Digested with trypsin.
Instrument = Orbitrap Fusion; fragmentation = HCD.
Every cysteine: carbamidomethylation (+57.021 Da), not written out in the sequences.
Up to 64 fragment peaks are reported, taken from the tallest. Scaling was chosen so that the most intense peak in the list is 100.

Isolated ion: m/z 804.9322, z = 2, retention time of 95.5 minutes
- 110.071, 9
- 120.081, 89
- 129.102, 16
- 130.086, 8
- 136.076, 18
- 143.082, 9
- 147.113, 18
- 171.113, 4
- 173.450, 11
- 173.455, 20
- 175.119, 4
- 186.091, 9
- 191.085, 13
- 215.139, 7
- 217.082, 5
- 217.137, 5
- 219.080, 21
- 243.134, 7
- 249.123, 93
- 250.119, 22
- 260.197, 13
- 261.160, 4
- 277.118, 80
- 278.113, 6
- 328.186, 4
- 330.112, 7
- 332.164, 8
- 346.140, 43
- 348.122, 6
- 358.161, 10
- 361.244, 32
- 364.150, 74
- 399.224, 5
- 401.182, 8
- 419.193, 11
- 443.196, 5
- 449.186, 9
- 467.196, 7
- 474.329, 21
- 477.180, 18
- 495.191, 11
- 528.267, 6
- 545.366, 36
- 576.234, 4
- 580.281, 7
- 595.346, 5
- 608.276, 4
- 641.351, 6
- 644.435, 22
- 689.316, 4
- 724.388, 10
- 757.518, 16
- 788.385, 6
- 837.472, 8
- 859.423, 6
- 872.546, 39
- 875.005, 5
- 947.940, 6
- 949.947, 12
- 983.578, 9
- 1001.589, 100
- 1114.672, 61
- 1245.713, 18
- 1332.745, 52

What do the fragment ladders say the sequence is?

The precursor appears at m/z 804.9322 with charge 2+; its neutral mass is 1607.850 Da.

From the C-terminus, the y series, with water plus one proton (19.018) as its origin:
y1 147.113: +128.095 = K
y2 260.197: +113.084 = L/I
y3 361.244: +101.047 = T
y4 474.329: +113.085 = L/I
y5 545.366: +71.037 = A
y6 644.435: +99.069 = V
y7 757.518: +113.083 = L/I
y8 872.546: +115.028 = D
y9 1001.589: +129.043 = E
y10 1114.672: +113.083 = L/I
y11 1245.713: +131.041 = M
y12 1332.745: +87.032 = S
Subtract the last y ion from the whole peptide (MH+): 276.11 = a gap that could be E + F

b series (read from the N-terminus; start 1.007, a proton):
b2 277.118: +276.111 = a gap that could be E + F
b3 364.150: +87.032 = S
b4 495.191: +131.041 = M
b5 608.276: +113.085 = L/I

Combined: <gap 276.111>SMLEDLVALTLK. These steps give only the mass of each gap. Leu and Ile weigh the same, so both are written L.

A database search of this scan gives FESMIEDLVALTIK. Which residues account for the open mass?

- FE: calculated 276.111, observed 276.111
Whole peptide: calculated 1607.848 Da, measured 1607.850.

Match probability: 99%
What each peak is: y9+ at 1001.589 | a2+ at 249.123 | immonium F at 120.081 | b2+ at 277.118 | b3+ at 364.150 | y10+ at 1114.672 | y12+ at 1332.745 | b3-H2O+ at 346.140 | y8+ at 872.546 | y5+ at 545.366 | y3+ at 361.244 | y6+ at 644.435 | y4+ at 474.329 | int. SM at 219.080 | y1+ at 147.113 | b4-H2O+ at 477.180 | y11+ at 1245.713 | y1-H2O+ at 129.102 | y7+ at 757.518 | int. SM-CO at 191.085 | y2+ at 260.197 | b4+ at 495.191 | int. IED at 358.161 | y9-H2O+ at 983.578 | int. SMI at 332.164 | y1-NH3+ at 130.086 | a4+ at 467.196 | int. LT at 215.139 | int. IE at 243.134 | a5+ at 580.281 | int. ESM-H2O at 330.112 | int. ESM at 348.122 | int. DLVA at 399.224 | int. ES at 217.082 | int. VA at 171.113 | int. DLV at 328.186 | b5+ at 608.276